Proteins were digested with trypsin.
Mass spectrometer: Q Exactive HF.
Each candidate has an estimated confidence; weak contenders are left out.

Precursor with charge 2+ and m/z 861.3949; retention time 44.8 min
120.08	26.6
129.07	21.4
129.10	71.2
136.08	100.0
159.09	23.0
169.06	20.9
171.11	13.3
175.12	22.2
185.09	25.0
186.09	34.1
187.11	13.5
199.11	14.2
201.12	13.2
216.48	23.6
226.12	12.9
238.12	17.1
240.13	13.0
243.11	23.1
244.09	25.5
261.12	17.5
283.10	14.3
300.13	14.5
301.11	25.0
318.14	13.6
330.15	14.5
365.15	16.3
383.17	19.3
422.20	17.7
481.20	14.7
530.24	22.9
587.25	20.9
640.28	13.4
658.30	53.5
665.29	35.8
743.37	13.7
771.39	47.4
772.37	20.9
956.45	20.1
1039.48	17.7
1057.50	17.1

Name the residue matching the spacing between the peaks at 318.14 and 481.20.
The residue matching the gap of 163.06 is tyrosine (Y), residue mass 163.06.

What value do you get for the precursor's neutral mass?
The neutral mass is 1720.775 Da, from (m/z − 1.00728) × 2.

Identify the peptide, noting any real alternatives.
{"SASHFGAIGQTPSYGQGG": "99%"}

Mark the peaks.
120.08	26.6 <imm F>
129.07	21.4 <int. GA>
129.10	71.2 <?>
136.08	100.0 <imm Y>
159.09	23.0 <?>
169.06	20.9 <?>
171.11	13.3 <int. IG>
175.12	22.2 <?>
185.09	25.0 <int. PS>
186.09	34.1 <int. GQ>
187.11	13.5 <?>
199.11	14.2 <int. TP>
201.12	13.2 <?>
216.48	23.6 <?>
226.12	12.9 <?>
238.12	17.1 <?>
240.13	13.0 <?>
243.11	23.1 <y3-H2O>
244.09	25.5 <y3-NH3>
261.12	17.5 <y3>
283.10	14.3 <?>
300.13	14.5 <y4-H2O>
301.11	25.0 <y4-NH3>
318.14	13.6 <y4>
330.15	14.5 <?>
365.15	16.3 <b4-H2O>
383.17	19.3 <b4>
422.20	17.7 <?>
481.20	14.7 <y5>
530.24	22.9 <b5>
587.25	20.9 <b6>
640.28	13.4 <b7-H2O>
658.30	53.5 <b7>
665.29	35.8 <y7>
743.37	13.7 <?>
771.39	47.4 <b8>
772.37	20.9 <?>
956.45	20.1 <b10>
1039.48	17.7 <b11-H2O>
1057.50	17.1 <b11>

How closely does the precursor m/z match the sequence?
The m/z calculates to 861.3975, so the error is -3.1 ppm.